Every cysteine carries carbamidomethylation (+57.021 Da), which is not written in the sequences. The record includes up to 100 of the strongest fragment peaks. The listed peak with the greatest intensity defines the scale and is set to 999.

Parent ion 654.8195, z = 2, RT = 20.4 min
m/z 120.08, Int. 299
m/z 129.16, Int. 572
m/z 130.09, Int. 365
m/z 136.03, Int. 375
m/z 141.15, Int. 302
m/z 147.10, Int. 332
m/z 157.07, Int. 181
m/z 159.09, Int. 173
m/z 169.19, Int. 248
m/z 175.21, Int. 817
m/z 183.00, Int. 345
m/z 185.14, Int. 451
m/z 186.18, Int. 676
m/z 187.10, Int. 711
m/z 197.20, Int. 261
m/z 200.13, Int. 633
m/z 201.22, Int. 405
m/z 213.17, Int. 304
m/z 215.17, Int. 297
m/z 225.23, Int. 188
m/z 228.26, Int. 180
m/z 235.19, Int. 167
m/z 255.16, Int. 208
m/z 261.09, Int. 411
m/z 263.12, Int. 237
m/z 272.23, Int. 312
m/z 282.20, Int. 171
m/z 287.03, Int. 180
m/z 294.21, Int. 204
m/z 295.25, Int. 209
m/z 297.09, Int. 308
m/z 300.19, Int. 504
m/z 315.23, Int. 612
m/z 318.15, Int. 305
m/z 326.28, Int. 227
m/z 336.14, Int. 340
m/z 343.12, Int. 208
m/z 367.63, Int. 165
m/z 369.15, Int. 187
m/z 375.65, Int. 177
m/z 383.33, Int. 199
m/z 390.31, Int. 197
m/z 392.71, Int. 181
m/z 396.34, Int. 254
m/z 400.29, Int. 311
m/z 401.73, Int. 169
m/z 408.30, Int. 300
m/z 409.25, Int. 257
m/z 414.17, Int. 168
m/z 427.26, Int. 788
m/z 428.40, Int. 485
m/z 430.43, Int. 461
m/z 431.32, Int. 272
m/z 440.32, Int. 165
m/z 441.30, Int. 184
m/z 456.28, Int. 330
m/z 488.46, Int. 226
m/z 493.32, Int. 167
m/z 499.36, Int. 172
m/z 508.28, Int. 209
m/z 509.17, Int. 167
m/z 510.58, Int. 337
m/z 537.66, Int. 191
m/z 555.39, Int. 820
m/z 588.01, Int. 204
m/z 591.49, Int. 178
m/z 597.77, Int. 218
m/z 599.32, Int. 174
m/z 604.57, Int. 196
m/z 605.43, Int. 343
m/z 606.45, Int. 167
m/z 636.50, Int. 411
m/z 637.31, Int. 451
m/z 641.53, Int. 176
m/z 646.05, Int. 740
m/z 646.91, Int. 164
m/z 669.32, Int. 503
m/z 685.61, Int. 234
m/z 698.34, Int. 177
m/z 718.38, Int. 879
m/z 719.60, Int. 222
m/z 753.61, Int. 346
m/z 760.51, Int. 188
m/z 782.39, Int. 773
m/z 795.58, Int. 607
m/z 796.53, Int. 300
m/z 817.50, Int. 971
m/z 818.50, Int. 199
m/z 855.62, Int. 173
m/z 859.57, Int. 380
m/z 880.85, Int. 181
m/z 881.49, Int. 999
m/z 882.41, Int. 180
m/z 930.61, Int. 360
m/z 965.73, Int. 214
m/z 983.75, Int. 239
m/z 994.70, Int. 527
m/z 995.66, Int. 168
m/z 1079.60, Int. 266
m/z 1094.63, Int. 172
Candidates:
#1 GAGEIVLNM[Oxidation]M[Oxidation]NK (99%)
Molecular formula: C53H93N15O19S2
Share of listed intensity explained: 24%
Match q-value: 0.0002
Protein match: Imidazole glycerol phosphate synthase subunit HisF (hisF, P57206)
Measured neutral mass: 1307.624 Da
Order taken from the database: G1-A2, M10-N11
Fragment ions: y7 (881.49) | y4 (555.39) | y6 (782.39) | precursor-H2O++ (646.05) | b3 (186.18) | b4 (315.23) | b2 (129.16) | y8 (994.70) | y5 (669.32) | y1 (147.10) | y3 (408.30) | y3-H2O (390.31) | y7++ (441.30) | y7 13C (882.41) | a6 (499.36) | y8 13C (995.66)

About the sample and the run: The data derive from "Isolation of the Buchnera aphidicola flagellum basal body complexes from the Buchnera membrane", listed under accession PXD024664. Species of origin: Buchnera aphidicola str. APS (Acyrthosiphon pisum). Sample details: strain: APS (symbiont of Acyrthosiphon pisum); material: Buchnera cells isolated from pea aphids; host: Acyrthosiphon pisum line LSR1, 4th instar. Digestion protease: trypsin. Mass spectrometer used: Orbitrap Fusion. Low-resolution MS/MS; allow 0.5 m/z on fragment masses.